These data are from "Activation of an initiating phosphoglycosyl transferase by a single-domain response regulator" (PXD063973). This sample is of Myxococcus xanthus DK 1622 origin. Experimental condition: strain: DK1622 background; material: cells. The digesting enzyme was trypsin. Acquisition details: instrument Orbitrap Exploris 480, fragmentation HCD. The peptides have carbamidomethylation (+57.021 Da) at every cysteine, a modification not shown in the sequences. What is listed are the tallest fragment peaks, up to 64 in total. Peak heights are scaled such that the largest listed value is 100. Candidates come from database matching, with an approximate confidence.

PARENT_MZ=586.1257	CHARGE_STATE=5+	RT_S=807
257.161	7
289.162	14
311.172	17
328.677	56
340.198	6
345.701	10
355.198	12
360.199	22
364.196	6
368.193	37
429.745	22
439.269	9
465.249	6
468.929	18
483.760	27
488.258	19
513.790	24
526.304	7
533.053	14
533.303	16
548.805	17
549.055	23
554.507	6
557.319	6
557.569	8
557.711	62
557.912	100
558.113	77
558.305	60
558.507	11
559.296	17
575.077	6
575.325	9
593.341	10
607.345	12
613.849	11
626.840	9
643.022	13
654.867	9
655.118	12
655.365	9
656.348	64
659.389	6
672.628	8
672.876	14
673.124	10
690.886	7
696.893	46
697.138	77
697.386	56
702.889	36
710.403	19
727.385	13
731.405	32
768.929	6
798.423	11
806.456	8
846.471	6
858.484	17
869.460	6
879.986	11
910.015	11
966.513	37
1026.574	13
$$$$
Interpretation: AAPAAQPKPPAPAPEKPAAAKPAAAPAQAGGR
Probability: 0.90
PTMs: none
Elemental formula: C130H212N40O37
Calculated mass: 2925.5937 Da
Precursor mass error: -0.5 ppm
Protein match: Acetyltransferase component of pyruvate dehydrogenase complex (pdhC, Q1D8Y6)
Observed mass: 2925.592 Da
Order taken from the database: P3-A4, A5-Q6, P7-K8, P9-A11, P12-A13, P14-K16, P17-K21, G30-R32
Peak identities:
  557.912 y30^5 M+1
  558.113 y30^5 M+2
  656.348 y7
  557.711 y30^5
  328.677 y7^2
  368.193 internal-PAAQ
  966.513 y11
  702.889 y16^2
  731.405 y24^3
  483.760 y11^2
  360.199 y4
  488.258 y5
  710.403 b23^3
  468.929 y16^3
  311.172 b4
  559.296 y6
  289.162 y3
  643.022 y21^3
  727.385 y8
  355.198 internal-PEK
  798.423 y9
  879.986 y19^2
  593.341 internal-PAAQPK
  439.269 internal-PAAAK
  806.456 y26^3
  869.460 y10
  465.249 internal-PAAQP
  364.196 y8^2